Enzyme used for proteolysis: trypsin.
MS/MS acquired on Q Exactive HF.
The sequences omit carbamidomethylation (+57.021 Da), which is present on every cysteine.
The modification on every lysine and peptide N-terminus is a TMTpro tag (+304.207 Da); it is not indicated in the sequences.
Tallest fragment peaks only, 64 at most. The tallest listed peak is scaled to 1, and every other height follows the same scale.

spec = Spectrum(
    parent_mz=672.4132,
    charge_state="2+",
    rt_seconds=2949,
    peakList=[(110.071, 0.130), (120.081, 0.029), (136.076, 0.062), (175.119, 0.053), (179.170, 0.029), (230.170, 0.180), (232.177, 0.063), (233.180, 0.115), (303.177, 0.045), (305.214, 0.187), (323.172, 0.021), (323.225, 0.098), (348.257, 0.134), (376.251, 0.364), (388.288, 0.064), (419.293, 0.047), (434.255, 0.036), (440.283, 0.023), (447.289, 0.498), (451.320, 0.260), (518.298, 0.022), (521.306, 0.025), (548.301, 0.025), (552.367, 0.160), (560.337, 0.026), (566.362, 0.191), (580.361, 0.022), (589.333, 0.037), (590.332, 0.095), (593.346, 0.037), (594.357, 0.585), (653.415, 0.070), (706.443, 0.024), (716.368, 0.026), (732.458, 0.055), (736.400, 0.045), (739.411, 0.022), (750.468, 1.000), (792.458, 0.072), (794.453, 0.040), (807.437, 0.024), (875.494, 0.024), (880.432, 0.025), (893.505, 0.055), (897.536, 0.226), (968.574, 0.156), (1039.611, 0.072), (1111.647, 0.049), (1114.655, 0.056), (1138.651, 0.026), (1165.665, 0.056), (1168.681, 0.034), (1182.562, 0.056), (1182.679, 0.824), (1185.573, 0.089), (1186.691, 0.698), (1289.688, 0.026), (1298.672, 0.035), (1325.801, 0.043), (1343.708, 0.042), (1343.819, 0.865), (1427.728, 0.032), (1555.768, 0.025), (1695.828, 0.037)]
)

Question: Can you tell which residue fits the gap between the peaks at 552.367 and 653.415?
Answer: The difference is 101.048, which corresponds to threonine (T), residue mass 101.048.

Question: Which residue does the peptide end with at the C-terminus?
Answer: Lysine (K)

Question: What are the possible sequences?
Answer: AAFPTTK [near certain, 99%]

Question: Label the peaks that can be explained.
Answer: 120.08 = Imm-F, 305.21 = whole tag, 348.26 = a1, 376.25 = b1, 419.29 = a2, 447.29 = b2, 451.32 = y1, 552.37 = y2, 566.36 = a3, 594.36 = b3, 653.42 = y3, 732.46 = y4-18, 750.47 = y4, 792.46 = b5, 875.49 = b6-18, 893.51 = b6, 897.54 = y5, 968.57 = y6, 1343.82 = p

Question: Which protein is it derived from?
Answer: Hemoglobin subunit alpha-1/2 (Hba1, P01946), residues 35 to 41 (shared; other genes: 5).

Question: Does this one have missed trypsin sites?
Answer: Zero.